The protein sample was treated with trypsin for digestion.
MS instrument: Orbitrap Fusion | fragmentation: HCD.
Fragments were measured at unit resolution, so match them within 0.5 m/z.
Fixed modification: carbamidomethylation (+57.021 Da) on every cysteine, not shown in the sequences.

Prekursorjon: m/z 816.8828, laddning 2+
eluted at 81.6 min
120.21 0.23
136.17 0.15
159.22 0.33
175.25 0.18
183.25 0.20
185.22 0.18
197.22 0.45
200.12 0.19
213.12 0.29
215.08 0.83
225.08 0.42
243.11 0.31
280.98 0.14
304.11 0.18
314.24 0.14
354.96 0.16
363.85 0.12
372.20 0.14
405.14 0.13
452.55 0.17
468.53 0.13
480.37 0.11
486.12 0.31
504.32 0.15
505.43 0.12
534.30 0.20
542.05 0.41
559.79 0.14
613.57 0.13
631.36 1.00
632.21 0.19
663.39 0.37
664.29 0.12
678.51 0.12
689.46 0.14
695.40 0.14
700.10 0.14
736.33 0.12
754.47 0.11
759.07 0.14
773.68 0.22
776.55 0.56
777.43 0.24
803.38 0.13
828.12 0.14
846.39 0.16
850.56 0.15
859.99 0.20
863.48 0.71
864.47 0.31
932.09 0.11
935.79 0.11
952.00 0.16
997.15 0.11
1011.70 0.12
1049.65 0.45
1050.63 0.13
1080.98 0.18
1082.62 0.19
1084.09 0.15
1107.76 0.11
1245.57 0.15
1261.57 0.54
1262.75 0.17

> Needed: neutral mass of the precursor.
The expression (m/z − 1.00728) × 2 evaluates to 1631.751 Da.

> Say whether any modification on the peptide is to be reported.
Modifications to report: none.

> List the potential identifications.
ELEPDWSLEMVER [very high, 99%]

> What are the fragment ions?
y1: 175.25
y2: 304.11
y4: 534.30
y5: 663.39
y6: 776.55
y7: 863.48
y8: 1049.65
y10: 1261.57
y10^2+: 631.36
b2: 243.11
b3: 372.20
y7-NH3: 846.39
b2-H2O: 225.08
a2: 215.08
imm W: 159.22
y5 isotope: 664.29
y6 isotope: 777.43
y7 isotope: 864.47
y8 isotope: 1050.63
y10 isotope: 1262.75